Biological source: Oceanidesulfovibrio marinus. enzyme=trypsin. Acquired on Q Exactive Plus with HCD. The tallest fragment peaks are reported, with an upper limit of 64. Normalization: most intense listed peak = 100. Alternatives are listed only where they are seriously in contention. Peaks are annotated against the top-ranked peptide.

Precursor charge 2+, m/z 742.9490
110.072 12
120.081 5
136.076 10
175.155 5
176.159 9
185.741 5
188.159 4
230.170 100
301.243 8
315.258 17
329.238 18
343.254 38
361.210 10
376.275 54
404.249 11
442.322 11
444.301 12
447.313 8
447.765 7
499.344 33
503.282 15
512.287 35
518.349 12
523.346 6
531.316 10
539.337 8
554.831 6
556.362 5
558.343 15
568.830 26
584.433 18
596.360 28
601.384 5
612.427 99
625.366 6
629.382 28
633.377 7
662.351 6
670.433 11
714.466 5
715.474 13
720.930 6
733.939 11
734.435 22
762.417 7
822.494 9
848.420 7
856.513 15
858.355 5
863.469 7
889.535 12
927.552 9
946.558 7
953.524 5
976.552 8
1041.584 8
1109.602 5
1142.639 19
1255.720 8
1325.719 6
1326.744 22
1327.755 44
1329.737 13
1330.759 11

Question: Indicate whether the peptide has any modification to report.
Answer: Yes, namely a TMT 6/10/11-plex tag on the N-terminus and a TMT 6/10/11-plex tag on K9.

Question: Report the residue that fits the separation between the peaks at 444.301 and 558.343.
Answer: A residue mass of 114.043, that of asparagine (N), matches the observed gap of 114.042.

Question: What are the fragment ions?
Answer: immonium F 120.08, immonium Y 136.08, whole tag 230.17, a(1) 315.26, b(1) 343.25, y(1) 376.28, b(2) 444.30, y(2) 539.34, b(3) 558.34, y(3) 596.36, a(4) 601.38, b(4) 629.38, precursor-18(2+) 733.94, precursor-17(2+) 734.44, y(5) 856.51, b(6) 889.54, y(6) 927.55, b(7) 946.56, y(7) 1041.58, y(8) 1142.64

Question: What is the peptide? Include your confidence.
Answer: {"(+229.16)-LTNAIFGYK(+229.16)": "99%"}